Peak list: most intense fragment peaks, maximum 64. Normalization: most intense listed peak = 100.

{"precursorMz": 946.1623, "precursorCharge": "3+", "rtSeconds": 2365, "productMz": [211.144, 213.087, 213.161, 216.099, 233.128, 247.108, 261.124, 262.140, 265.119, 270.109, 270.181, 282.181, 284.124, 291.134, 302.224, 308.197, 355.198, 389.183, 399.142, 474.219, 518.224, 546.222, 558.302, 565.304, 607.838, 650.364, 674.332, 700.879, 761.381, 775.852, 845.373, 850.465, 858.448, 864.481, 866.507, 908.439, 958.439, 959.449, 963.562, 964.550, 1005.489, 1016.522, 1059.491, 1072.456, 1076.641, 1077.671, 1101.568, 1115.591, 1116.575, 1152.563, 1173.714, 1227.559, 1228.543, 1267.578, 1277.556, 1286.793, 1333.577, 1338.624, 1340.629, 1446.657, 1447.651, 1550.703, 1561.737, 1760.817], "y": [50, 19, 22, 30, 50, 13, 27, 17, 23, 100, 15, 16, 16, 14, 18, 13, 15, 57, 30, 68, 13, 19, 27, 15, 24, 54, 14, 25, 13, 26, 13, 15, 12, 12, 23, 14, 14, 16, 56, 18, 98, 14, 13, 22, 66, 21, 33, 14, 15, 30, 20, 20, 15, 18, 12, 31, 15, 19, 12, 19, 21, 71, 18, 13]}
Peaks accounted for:
262.140  y2
474.219  y4
674.332  y6
908.439  y8
1005.489  y9
1152.563  y10
1267.578  y11
1338.624  y12
1550.703  y14
775.852  y14++
1760.817  y16
211.144  b2
308.197  b3
864.481  b8
963.562  b9
1076.641  b10
1286.793  b12
1116.575  b21-H2O++
284.124  PDA internal
546.222  PDADF internal
Possible identities:
  LPPLKEGEVLPLPDADFPSFSLPDDK: almost certain
Calculated mass: 2835.4582 Da; Mass error: +2.4 ppm; Intensity explained: 40%; Bonds covered: 14 of 25; Residues whose order the peaks leave open: L1-P2, L4-E8, P11-L12, P13-D14, S19-F20, S21-L22, P23-D24, D25-K26

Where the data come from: Material from Ursus arctos arctos was analysed. Sample details: material: blood plasma (EDTA); extract: 50K MWCO filter permeate. The proteins had been digested by trypsin. MS2 spectra: HCD, acquired on Q Exactive HF.